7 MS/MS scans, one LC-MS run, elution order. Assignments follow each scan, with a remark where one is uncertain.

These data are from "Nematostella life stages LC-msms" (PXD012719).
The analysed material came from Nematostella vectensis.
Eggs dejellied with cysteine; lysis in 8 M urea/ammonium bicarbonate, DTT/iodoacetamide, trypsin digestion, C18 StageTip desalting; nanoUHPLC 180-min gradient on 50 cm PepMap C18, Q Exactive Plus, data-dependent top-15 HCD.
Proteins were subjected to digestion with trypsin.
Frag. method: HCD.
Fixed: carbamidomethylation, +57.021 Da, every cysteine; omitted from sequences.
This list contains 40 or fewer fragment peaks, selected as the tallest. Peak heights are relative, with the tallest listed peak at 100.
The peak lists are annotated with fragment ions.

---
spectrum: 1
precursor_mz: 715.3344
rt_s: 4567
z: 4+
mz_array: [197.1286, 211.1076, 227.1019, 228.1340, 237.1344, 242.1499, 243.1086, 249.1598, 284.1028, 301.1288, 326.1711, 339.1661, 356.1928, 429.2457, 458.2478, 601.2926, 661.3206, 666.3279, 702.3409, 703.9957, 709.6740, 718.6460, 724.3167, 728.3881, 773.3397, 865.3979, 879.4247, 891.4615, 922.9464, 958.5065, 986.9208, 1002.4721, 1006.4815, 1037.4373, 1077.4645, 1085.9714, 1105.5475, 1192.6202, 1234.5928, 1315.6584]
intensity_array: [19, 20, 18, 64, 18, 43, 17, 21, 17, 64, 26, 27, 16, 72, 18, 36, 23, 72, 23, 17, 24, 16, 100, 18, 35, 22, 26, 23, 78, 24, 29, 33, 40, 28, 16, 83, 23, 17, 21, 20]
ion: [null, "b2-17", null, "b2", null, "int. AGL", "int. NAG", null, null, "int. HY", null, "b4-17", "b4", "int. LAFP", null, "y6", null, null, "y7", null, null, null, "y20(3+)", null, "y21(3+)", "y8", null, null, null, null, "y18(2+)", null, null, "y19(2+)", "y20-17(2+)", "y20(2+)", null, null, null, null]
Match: LNAGLAFPTGCSLNHCAAHYTPNAGDK selected as M+1 (90%)

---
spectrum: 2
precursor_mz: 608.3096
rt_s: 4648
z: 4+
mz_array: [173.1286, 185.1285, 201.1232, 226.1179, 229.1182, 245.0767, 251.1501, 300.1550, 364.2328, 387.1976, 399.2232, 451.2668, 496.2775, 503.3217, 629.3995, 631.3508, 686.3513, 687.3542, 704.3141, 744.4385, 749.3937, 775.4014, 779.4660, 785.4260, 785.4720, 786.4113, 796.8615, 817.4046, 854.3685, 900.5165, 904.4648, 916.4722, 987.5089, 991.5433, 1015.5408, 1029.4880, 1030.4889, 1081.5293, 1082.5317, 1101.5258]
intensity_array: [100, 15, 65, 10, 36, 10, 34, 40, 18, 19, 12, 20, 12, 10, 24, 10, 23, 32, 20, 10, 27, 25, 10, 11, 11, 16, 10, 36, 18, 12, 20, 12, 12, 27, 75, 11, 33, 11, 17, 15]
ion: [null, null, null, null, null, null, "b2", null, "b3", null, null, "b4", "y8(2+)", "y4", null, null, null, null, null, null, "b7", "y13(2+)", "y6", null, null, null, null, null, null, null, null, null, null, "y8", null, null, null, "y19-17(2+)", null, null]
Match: LHISPSNMTNQNTPDYLDKIK selected as M+1 (90%)

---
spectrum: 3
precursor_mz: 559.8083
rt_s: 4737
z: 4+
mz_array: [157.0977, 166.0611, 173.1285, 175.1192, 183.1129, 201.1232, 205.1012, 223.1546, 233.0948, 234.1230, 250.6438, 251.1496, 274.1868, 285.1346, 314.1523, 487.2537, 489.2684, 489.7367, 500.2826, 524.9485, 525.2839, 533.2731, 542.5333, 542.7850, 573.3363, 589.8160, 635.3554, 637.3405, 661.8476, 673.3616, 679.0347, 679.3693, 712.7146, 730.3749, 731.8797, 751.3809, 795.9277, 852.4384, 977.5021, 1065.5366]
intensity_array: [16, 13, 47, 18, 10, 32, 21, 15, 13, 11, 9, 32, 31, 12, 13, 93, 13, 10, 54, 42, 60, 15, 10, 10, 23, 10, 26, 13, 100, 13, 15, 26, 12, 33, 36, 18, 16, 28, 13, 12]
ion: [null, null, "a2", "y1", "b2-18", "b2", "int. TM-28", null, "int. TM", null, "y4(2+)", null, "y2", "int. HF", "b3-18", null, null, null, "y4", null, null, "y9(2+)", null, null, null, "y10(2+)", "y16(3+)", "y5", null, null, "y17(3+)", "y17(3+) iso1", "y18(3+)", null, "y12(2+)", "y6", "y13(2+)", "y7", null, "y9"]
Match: VTMTVLKHFINVTNHPEVR selected as M+1 (99%)

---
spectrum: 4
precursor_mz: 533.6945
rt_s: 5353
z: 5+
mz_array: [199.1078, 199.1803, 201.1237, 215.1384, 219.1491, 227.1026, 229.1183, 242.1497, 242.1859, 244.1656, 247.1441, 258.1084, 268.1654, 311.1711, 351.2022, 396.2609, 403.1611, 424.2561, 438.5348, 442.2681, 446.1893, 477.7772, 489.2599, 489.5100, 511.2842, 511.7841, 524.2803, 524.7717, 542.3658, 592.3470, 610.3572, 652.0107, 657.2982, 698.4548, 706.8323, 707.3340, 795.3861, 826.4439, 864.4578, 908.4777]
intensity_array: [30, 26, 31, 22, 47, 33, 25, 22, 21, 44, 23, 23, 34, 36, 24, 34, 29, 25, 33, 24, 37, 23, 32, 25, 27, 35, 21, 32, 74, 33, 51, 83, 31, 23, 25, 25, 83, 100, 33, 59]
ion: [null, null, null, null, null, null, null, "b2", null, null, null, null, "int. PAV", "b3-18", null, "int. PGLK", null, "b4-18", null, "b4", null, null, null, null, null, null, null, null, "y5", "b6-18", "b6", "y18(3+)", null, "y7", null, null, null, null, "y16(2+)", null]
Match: LQSLPAVPESLTHYGSFHGVPGLKK selected as M+2 (90%)

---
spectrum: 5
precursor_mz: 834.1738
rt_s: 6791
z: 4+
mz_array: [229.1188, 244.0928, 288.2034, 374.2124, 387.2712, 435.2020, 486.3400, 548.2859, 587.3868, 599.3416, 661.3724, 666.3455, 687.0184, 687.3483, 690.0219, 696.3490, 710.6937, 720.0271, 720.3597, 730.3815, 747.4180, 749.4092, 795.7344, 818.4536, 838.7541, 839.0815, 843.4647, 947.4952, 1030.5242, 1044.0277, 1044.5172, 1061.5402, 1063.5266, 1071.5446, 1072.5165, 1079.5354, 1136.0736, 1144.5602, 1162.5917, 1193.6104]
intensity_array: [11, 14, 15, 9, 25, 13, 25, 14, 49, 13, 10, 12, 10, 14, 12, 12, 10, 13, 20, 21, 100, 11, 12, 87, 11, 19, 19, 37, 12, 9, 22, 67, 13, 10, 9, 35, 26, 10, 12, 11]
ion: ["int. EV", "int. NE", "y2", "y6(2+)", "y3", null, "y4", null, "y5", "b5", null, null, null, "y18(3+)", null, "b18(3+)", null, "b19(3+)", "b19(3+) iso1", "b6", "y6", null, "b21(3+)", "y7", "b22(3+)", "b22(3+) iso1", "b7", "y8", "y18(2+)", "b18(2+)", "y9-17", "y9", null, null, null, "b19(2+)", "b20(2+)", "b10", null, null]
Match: KIEEVMIGEDKLIHFSGCALNEACTVVIR selected as M+2 (99%)

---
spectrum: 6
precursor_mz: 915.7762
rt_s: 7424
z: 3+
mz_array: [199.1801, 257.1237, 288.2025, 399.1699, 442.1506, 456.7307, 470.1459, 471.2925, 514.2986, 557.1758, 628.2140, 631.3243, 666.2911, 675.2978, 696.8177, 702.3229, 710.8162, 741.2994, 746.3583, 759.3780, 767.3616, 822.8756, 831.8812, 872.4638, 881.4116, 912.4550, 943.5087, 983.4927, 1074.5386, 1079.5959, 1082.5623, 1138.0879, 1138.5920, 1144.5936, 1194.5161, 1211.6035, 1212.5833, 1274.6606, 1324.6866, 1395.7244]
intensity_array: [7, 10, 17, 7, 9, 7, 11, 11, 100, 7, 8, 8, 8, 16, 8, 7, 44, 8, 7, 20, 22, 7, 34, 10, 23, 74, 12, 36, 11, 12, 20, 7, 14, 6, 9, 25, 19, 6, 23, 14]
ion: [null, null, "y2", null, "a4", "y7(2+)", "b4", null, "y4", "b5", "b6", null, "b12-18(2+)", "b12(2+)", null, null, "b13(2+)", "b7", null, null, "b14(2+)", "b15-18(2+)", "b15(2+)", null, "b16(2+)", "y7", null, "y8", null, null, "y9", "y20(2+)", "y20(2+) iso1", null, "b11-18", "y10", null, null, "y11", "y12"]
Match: GDCHSAIEQLTHAIEVAPWDPELR selected as M+1 (99%)

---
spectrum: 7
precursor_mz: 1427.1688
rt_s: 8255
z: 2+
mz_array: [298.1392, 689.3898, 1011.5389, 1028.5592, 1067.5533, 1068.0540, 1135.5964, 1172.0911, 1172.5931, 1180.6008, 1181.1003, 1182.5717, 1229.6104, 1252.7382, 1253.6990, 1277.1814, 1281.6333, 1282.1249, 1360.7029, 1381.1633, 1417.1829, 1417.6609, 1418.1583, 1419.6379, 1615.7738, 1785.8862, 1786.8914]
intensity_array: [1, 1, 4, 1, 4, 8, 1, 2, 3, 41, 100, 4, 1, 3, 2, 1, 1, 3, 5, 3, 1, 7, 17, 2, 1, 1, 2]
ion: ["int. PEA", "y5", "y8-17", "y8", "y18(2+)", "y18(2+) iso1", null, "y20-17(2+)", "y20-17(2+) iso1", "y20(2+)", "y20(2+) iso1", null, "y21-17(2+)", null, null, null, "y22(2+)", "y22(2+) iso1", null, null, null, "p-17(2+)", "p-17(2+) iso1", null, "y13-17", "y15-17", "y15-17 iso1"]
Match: CESDPEAFIGIACEMIPLEVVCRR selected as M+2 (60%)